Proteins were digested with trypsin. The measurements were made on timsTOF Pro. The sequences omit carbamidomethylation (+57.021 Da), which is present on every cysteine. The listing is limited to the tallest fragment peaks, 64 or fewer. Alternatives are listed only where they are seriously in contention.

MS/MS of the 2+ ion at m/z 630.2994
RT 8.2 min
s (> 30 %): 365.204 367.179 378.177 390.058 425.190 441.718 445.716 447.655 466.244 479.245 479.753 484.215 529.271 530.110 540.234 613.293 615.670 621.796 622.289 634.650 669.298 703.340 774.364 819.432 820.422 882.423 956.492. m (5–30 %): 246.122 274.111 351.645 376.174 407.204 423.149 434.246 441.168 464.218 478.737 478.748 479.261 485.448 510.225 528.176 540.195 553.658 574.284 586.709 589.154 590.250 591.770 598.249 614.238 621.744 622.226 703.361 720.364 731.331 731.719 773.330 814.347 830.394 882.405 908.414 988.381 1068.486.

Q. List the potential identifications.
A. SDTHVQLTCAK (0.99)

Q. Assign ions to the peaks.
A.
378.177: y3
441.168: b4
441.718: b8 2+
478.748: y8 2+
529.271: y9 2+
540.234: b5
703.340: y6-NH3
720.364: y6
819.432: y7
882.423: b8
956.492: y8

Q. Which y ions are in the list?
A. y3, y6, y7, y8 and y9.

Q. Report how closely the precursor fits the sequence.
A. Error in ppm: -10.6 (calculated m/z 630.3061).

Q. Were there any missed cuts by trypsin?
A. None.

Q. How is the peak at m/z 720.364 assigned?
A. m/z 720.364 is labelled y6, which refers to the last 6 residues (QLTCAK), charge 1+.